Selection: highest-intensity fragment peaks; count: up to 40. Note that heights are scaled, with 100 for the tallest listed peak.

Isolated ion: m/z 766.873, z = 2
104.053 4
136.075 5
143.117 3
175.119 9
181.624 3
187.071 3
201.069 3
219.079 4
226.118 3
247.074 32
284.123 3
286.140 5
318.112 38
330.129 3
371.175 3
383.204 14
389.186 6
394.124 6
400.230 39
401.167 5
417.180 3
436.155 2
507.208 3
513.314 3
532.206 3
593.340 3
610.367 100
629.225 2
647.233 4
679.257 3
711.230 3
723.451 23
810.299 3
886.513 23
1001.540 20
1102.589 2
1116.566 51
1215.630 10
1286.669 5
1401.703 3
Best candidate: MDAVDDYIPIPQR
Assignment confidence: 99%
Formula: C67H105N17O22S; Monoisotopic mass: 1531.7341 Da; Measured neutral mass: 1531.731 Da; Residues the ladder does not order: P11-Q12
Identified fragments: 610.367 -> y5, 1116.566 -> y9, 400.230 -> y3, 318.112 -> b3, 247.074 -> b2, 886.513 -> y7, 723.451 -> y6, 1001.540 -> y8, 383.204 -> y3-NH3, 1215.630 -> y10, 175.119 -> y1, 389.186 -> a4, 394.124 -> internal DDY, 1286.669 -> y11, 136.075 -> imm Y, 401.167 -> internal DAVD, 286.140 -> internal DAV, 219.079 -> a2, 104.053 -> imm M, 647.233 -> b6, 417.180 -> b4, 513.314 -> y4, 330.129 -> internal VDD, 810.299 -> b7, 532.206 -> b5, 593.340 -> y5-NH3, 1401.703 -> y12, 226.118 -> internal PQ, 507.208 -> internal DDYI, 187.071 -> internal DA, 629.225 -> b6-H2O

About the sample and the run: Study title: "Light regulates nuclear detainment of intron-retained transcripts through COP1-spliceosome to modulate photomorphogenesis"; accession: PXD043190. The sample was taken from Arabidopsis thaliana. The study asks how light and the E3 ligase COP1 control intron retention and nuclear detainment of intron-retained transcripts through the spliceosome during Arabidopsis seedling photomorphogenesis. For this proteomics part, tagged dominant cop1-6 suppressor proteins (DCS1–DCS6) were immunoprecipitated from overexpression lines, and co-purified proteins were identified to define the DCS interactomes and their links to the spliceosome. Sample conditions: genotype: DCS2 overexpression (YFP tag); treatment: immunoprecipitation bait DCS2 (YFP tag). Protein cleavage by trypsin. For these measurements the instrument was Orbitrap Fusion and fragmentation was done by HCD.